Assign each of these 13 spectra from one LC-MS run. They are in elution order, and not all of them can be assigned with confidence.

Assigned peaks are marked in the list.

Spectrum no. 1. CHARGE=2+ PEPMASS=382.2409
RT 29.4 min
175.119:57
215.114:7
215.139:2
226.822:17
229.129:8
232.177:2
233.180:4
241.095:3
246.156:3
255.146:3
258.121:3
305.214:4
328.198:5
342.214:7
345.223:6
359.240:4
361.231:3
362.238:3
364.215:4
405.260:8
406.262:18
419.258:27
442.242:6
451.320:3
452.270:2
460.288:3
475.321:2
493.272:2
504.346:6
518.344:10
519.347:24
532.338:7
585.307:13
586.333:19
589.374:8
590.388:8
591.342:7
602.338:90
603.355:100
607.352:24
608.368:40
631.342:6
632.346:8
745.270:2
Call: no confident match

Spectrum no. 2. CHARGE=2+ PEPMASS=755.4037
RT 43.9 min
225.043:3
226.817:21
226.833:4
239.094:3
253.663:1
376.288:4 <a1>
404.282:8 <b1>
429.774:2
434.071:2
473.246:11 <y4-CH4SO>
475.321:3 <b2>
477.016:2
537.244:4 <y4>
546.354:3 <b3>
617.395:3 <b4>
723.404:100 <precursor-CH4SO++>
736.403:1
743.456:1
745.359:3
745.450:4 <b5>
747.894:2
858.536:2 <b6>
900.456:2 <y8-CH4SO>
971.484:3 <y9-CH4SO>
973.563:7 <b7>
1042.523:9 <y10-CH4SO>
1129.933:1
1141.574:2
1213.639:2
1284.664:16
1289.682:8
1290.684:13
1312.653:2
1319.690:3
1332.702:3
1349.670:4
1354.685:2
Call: [+304.2071]-VAAAQLDQSM[+15.9949]R
Estimated probability: 0.90

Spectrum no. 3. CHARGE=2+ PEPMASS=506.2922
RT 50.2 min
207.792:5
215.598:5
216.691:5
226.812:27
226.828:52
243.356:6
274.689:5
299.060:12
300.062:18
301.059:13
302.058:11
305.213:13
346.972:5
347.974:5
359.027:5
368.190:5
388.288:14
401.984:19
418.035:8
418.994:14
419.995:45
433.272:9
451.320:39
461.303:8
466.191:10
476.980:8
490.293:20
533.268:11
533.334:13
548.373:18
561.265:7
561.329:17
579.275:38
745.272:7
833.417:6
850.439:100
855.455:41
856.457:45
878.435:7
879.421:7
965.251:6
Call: no reliable match

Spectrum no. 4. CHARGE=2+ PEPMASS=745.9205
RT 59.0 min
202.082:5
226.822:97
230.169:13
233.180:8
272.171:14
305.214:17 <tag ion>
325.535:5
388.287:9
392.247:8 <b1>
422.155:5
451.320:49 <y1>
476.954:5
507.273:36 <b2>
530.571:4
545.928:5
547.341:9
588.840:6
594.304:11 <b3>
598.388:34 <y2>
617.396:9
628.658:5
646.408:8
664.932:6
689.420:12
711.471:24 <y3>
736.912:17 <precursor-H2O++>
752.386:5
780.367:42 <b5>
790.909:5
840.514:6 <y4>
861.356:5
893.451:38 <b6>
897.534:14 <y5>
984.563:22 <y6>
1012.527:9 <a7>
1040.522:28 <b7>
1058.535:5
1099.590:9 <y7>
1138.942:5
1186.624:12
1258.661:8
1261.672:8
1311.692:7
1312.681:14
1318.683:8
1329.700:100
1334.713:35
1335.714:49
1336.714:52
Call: [+304.2071]-SDSGELFK[+304.2071]
Estimated probability: 0.99

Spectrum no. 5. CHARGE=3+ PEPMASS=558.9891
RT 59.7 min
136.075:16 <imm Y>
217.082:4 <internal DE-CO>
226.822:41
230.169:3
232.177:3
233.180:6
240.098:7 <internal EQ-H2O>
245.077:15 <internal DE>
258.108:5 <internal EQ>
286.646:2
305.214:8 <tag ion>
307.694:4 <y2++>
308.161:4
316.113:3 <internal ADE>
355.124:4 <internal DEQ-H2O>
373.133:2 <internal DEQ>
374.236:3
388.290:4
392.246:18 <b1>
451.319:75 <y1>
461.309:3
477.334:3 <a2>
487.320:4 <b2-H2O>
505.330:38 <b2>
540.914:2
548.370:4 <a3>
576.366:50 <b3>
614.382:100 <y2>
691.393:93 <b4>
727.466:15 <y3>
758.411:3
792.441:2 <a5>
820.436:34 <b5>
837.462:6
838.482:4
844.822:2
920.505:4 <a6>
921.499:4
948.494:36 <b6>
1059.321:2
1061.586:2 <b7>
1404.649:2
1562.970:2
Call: [+304.2071]-SLADEQIYK[+304.2071]
Estimated probability: 0.99

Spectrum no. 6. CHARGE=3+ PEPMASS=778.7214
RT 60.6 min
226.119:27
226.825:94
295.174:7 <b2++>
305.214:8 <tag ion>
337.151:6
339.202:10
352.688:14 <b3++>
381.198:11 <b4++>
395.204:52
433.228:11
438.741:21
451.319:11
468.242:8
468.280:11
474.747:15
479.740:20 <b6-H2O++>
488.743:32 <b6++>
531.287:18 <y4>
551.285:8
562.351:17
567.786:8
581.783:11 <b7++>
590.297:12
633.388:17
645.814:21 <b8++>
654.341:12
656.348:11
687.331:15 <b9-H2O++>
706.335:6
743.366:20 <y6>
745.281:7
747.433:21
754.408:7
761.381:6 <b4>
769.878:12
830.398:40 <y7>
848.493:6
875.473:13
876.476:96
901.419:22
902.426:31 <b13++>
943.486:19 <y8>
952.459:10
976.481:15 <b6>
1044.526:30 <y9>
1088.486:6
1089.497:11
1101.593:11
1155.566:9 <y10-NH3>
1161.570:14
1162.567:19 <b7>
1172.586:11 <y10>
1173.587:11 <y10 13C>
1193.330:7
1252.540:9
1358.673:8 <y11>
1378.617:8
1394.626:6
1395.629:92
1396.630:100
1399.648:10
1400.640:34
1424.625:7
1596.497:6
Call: [+304.2071]-FHDGSQWQTISPDNEIR
Estimated probability: 0.99

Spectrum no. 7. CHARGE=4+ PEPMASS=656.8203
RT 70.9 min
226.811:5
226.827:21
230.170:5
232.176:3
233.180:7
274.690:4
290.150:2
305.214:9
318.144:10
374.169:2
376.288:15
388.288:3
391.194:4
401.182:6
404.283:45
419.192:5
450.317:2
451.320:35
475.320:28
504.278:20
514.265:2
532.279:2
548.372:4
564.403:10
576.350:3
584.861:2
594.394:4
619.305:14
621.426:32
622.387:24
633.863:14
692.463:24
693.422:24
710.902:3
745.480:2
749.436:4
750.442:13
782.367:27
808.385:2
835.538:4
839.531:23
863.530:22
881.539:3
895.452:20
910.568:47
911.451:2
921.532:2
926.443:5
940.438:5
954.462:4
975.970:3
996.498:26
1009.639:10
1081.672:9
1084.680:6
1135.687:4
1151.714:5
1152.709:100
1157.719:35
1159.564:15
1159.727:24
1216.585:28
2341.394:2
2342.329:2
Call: unknown

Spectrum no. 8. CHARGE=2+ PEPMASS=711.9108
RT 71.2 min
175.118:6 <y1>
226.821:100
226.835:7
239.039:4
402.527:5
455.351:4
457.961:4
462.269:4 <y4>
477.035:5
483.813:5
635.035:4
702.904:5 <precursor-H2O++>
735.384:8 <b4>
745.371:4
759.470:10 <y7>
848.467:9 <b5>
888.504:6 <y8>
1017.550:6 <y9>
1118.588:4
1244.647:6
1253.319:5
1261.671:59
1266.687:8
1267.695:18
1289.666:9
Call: [+304.2071]-TEEALLSSLR
Estimated probability: 0.95

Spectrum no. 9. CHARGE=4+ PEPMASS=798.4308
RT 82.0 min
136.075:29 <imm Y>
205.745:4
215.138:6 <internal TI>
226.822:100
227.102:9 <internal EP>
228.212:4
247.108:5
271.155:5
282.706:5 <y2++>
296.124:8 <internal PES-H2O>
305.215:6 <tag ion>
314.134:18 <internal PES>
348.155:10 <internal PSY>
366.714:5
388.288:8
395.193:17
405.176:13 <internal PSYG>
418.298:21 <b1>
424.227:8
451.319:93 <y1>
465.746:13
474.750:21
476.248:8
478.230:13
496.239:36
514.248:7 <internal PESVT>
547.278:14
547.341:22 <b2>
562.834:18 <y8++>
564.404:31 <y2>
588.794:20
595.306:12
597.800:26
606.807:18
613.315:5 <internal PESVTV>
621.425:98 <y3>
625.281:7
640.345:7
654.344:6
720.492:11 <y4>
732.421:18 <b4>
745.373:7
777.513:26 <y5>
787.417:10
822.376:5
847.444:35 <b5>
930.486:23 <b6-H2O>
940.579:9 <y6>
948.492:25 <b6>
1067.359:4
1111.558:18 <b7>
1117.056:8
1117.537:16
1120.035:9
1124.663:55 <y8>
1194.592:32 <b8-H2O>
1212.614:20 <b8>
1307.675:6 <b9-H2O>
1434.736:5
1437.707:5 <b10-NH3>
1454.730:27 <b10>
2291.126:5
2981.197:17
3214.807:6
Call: [+304.2071]-IEGQDTYTIEPESVTVPSYGVGLK[+304.2071]
Estimated probability: 0.99

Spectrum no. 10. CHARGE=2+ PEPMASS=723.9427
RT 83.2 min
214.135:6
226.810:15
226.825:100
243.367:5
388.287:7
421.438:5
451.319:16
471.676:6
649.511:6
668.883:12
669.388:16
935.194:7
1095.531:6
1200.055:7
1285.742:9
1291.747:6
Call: unidentified

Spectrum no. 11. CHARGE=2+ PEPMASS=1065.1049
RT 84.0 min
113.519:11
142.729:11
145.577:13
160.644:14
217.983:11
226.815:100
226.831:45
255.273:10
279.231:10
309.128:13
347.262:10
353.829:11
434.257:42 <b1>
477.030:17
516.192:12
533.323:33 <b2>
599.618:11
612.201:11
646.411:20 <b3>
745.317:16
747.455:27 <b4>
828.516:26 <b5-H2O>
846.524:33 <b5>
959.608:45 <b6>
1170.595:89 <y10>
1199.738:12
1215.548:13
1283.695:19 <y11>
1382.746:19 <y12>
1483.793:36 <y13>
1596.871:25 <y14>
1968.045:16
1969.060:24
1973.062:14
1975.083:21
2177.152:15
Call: [+304.2071]-EVLTVLPPEETESLIR
Estimated probability: 0.90

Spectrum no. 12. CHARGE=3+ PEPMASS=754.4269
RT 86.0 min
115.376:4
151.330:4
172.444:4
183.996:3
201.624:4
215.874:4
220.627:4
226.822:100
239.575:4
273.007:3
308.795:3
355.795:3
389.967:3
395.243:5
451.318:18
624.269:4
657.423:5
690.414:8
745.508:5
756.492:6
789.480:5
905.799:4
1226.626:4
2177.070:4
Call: no confident match

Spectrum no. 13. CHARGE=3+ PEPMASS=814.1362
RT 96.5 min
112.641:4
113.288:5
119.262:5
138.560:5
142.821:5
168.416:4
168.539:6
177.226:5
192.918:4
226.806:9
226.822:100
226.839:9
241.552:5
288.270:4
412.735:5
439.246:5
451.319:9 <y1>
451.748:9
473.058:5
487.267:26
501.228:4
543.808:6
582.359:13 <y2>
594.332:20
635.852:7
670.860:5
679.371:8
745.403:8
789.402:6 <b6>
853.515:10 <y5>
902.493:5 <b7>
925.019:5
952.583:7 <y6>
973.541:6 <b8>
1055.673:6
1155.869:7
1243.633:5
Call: [+304.2071]-DGPSAGIALTTSIVSAIMK[+304.2071]
Estimated probability: 0.90

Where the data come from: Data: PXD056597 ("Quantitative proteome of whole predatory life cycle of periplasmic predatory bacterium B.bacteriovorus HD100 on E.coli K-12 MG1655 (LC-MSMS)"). Sample origin: Bdellovibrio bacteriovorus HD100. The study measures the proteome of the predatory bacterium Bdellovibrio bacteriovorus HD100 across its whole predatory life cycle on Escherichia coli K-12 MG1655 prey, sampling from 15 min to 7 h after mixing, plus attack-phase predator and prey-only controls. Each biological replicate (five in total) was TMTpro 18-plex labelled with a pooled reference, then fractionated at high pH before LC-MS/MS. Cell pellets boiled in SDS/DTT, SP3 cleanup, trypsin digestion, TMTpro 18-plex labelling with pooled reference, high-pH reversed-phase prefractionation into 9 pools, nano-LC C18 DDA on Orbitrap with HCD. The sample: strain: HD100 and K-12 MG1655; material: cell pellet; genotype: wild type; medium: Ca/HEPES buffer. Digestion: trypsin. Analysis was carried out on Orbitrap Fusion Lumos.